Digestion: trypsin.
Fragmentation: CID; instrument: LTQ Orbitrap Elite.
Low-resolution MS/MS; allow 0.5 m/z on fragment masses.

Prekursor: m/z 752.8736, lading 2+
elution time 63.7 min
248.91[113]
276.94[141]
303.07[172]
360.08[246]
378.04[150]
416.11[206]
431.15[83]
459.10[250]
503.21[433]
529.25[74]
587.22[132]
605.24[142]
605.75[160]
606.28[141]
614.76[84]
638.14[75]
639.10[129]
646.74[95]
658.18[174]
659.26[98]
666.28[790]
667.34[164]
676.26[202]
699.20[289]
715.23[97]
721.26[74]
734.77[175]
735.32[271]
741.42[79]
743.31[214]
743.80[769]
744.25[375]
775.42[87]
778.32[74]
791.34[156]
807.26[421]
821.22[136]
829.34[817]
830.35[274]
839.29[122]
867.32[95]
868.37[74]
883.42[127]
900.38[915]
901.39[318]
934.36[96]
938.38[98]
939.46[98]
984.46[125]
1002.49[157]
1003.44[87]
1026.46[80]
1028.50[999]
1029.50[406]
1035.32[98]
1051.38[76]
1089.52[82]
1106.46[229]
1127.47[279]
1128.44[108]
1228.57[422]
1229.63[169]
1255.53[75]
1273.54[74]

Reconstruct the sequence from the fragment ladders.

The neutral mass calculated from the precursor m/z 752.8736 and charge 2+ is 1503.733 Da.

y fragments, read from the C-terminus, starting with one water and one proton (19.018):
y ion 303.07: +284.05 = tentatively F + H, or H + M(+15.99), or K/Q + R, order unknown
y ion 416.11: +113.04 = L/I
y ion 503.21: +87.10 = S
y ion 666.28: +163.07 = Y
y ion 829.34: +163.06 = Y
y ion 900.38: +71.04 = A
y ion 1028.50: +128.12 = K/Q
y ion 1127.47: +98.97 = V
y ion 1228.57: +101.10 = T
Intact peptide (MH+) less the final y ion: 276.17 = tentatively E + F, or E + M(+15.99), or L/I + Y, order unknown

b series, reading in from the N-terminus, initial value a proton (1.007):
b2 276.94: +275.93 = tentatively E + F, or E + M(+15.99), or L/I + Y, order unknown
b3 378.04: +101.10 = T
b5 605.24: +227.20 = tentatively A + R, or K/Q + V, or L/I + N, order unknown
b6 676.26: +71.02 = A
b7 839.29: +163.03 = Y
b8 1002.49: +163.20 = Y
b9 1089.52: +87.03 = S
b11 1273.54: +184.02 = tentatively A + L/I, or P + S, order unknown
What is left from the last b ion to MH+ less water: 213.19 = tentatively G + R, or N + V, order unknown

Between the cleavages of b 1273.54 and y 303.07, by the precursor mass: 70.86 = A

The steps fix [275.93]TV(K/Q)AYYSLA[213.19], where a mass stands for residues that they leave open. Each L may be isoleucine.

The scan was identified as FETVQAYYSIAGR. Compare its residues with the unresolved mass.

275.93 = FE (calculated 276.111)
213.19 = GR (calculated 213.123)
Total: 1503.736 Da calculated, 1503.733 Da from the precursor.

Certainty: 99%
Matched peaks: 1028.50 = y9; 900.38 = y8; 829.34 = y7; 666.28 = y6; 743.80 = precursor-H2O++; 503.21 = y5; 1228.57 = y11; 1029.50 = y9 iso1; 901.39 = y8 iso1; 1127.47 = y10; 830.35 = y7 iso1; 459.10 = b4-H2O; 360.08 = b3-H2O; 416.11 = y4; 676.26 = b6; 658.18 = b6-H2O; 303.07 = y3; 1229.63 = y11 iso1; 667.34 = y6 iso1; 1002.49 = b8; 378.04 = b3; 605.24 = b5; 276.94 = b2; 821.22 = b7-H2O; 587.22 = b5-H2O; 984.46 = b8-H2O; 839.29 = b7; 1128.44 = y10 iso1; 1003.44 = b8 iso1; 614.76 = y11++; 1089.52 = b9; 1255.53 = b11-H2O; 1273.54 = b11